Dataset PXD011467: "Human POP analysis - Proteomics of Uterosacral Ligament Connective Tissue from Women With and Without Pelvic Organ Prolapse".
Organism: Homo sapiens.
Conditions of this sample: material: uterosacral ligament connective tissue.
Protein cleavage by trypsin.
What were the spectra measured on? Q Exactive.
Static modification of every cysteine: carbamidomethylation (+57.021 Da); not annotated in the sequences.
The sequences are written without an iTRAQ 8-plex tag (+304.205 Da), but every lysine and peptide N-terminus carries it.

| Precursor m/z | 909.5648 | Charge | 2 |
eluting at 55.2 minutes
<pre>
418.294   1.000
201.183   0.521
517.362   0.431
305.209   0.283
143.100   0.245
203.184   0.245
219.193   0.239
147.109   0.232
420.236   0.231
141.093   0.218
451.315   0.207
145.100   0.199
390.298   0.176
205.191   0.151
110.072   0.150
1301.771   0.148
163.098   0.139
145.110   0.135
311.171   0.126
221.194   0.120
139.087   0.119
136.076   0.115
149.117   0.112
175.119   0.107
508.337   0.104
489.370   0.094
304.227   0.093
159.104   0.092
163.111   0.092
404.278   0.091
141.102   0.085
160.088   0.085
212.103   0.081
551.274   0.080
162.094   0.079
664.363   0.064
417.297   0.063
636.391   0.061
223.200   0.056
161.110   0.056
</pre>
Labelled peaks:
m/z 451.32: y1
m/z 508.34: y2
m/z 636.39: y3
m/z 1301.77: y9
m/z 418.29: b1
m/z 517.36: b2
m/z 390.30: a1
m/z 489.37: a2
m/z 311.17: internal VPN
m/z 305.21: cleaved tag
Putative peptide: IVPNVLLEQGK - very high
Formula: C69[13C]14H144N20[15N]2O22
Cleavages seen: 5 of 10
From protein: Citrate synthase, mitochondrial (CS, O75390)